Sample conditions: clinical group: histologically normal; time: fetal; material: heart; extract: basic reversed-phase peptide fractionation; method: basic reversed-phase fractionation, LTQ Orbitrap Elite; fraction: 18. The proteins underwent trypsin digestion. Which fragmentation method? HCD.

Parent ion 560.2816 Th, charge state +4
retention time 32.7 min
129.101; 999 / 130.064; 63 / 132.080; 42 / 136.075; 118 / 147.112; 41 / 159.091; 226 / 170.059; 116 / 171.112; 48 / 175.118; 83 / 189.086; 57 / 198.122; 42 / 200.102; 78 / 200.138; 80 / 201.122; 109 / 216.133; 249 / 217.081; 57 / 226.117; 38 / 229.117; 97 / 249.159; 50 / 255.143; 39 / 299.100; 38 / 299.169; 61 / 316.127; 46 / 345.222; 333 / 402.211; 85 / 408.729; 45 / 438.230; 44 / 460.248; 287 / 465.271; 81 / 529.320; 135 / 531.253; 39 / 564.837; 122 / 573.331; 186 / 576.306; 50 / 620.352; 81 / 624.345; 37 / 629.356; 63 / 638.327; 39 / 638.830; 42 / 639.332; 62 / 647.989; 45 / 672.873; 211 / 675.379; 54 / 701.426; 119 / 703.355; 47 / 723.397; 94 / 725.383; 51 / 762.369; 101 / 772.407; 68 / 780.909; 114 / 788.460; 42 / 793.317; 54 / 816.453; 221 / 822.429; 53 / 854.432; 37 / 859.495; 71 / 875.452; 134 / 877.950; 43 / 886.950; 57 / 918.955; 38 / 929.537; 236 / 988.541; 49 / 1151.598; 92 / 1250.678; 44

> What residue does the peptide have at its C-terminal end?
Arginine (R).

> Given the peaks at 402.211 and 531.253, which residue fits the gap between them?
Between the peaks lies a gap of 129.042, matching glutamate (E), for which the residue mass is 129.043.

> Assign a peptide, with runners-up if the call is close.
SKWEM(+15.99)DTSEAKLDKLDGLR
Confidence: 99%

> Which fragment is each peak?
175.12 [y1 +R]; 345.22 [y3 +GL]; 460.25 [y4 +D]; 573.33 [y5 +L]; 701.43 [y6 +K]; 816.45 [y7 +D]; 408.73 [y7²⁺]; 929.54 [y8 +L]; 465.27 [y8²⁺]; 529.32 [y9²⁺ +K]; 564.84 [y10²⁺ +A]; 629.36 [y11²⁺ +E]; 672.87 [y12²⁺ +S]; 723.40 [y13²⁺ +T]; 780.91 [y14²⁺ +D]; 854.43 [y15²⁺ +M(+15.99)]; 918.96 [y16²⁺ +E]; 216.13 [b2 +SK]; 402.21 [b3 +W]; 531.25 [b4 +E]; 793.32 [b6 +M(+15.99)D]; 620.35 [y11-H2O²⁺]; 822.43 [y15-CH4SO²⁺]; 886.95 [y16-CH4SO²⁺]; 198.12 [b2-H2O]; 171.11 [int GL]; 189.09 [int TS]; 200.14 [int AK]; 201.12 [int LD-CO]; 217.08 [int DT]; 229.12 [int LD]; 316.13 [int WE]; 159.09 [W immonium]

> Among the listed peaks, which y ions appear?
y1, y3, y4, y5, y6, y7, y8, y9, y10, y11, y12, y13, y14, y15 and y16.

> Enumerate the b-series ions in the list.
b2, b3, b4 and b6.

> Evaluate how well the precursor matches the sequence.
Theoretical m/z 560.2822; mass error -1.1 ppm.

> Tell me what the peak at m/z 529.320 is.
The peak at m/z 529.320 is assigned to y9²⁺, which represents the last 9 residues (KLDKLDGLR), charge 2+.